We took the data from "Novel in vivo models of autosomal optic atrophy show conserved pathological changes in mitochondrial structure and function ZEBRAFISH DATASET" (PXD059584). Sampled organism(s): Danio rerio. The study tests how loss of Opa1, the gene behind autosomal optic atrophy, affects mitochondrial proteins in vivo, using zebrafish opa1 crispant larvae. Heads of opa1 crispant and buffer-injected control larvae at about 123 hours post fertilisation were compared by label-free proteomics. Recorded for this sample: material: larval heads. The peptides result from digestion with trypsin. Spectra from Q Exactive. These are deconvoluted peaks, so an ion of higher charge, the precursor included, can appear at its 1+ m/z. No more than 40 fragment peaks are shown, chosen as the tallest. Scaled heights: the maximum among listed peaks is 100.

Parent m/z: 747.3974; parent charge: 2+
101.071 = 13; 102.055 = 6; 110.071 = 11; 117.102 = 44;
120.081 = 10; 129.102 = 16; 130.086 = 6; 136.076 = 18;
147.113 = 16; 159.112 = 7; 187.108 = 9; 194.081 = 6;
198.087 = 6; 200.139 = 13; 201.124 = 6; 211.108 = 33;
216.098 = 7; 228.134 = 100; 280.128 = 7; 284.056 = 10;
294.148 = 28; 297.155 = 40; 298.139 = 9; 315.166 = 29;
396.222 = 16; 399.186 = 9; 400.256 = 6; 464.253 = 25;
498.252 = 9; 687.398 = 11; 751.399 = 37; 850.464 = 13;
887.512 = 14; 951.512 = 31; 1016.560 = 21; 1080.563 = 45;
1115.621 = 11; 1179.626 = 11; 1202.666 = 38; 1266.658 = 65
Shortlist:
1) VQSVETVSSLGIM[+15.9949]K (99%)
Mods: oxidation on M13
Chemical formula: C63H112N16O23S
Matched intensity: 85%
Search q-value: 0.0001
Source protein: Fibrinogen alpha chain (fga, B8A5L6)
Position in protein: 208-221
Observed mass: 1492.780 Da
Peak labels:
101.071 = 13 = imm Q; 102.055 = 6 = imm E; 110.071 = 11 = ?; 117.102 = 44 = ?;
120.081 = 10 = ?; 129.102 = 16 = y1-H2O; 130.086 = 6 = y1-NH3; 136.076 = 18 = ?;
147.113 = 16 = y1; 159.112 = 7 = internal-SV-CO; 187.108 = 9 = internal-SV; 194.081 = 6 = ?;
198.087 = 6 = internal-QS-H2O; 200.139 = 13 = a2; 201.124 = 6 = internal-TV; 211.108 = 33 = b2-NH3;
216.098 = 7 = internal-QS; 228.134 = 100 = b2; 280.128 = 7 = ?; 284.056 = 10 = ?;
294.148 = 28 = y2; 297.155 = 40 = b3-H2O; 298.139 = 9 = b3-NH3; 315.166 = 29 = b3;
396.222 = 16 = b4-H2O; 399.186 = 9 = ?; 400.256 = 6 = y4-CH4SO; 464.253 = 25 = y4;
498.252 = 9 = ?; 687.398 = 11 = y7-CH4SO; 751.399 = 37 = y7; 850.464 = 13 = y8;
887.512 = 14 = y9-CH4SO; 951.512 = 31 = y9; 1016.560 = 21 = y10-CH4SO; 1080.563 = 45 = y10;
1115.621 = 11 = y11-CH4SO; 1179.626 = 11 = y11; 1202.666 = 38 = y12-CH4SO; 1266.658 = 65 = y12